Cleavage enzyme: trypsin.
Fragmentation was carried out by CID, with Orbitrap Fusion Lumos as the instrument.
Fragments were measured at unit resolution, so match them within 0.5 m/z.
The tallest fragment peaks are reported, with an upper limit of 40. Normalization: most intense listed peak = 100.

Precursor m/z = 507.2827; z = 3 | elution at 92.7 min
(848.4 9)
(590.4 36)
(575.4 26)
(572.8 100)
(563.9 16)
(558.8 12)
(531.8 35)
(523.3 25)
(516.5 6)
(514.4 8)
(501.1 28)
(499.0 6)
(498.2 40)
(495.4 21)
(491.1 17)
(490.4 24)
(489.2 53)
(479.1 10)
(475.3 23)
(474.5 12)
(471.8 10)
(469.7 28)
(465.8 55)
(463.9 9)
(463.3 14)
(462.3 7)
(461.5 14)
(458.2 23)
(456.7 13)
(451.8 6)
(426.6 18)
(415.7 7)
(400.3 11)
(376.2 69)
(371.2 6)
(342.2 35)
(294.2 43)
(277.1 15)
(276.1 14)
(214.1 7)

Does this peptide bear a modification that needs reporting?
Yes. To be listed: acetylation on the N-terminus, a TMT 6/10/11-plex tag on K6 and a TMT 6/10/11-plex tag on K9.

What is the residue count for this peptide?
It contains 9 residues.

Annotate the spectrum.
376.2 [y1 +K[TMT6plex]], 475.3 [y2 +V], 590.4 [y3 +D], 474.5 [y4++ +K[TMT6plex]], 531.8 [y5++ +D], 575.4 [y6++ +S], 426.6 [y7+++ +Q], 469.7 [y8+++ +E], 371.2 [b3 +[Acetyl]-AEQ], 458.2 [b4 +S], 465.8 [b6++ +DK[TMT6plex]], 572.8 [b8++ +DV], 456.7 [b6-H2O++], 514.4 [b7-H2O++], 563.9 [b8-H2O++]

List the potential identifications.
[Acetyl]-AEQSDK[TMT6plex]DVK[TMT6plex], very high

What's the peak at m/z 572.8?
The m/z 572.8 peak is b8++, meaning the first 8 residues (AEQSDKDV), charge 2+.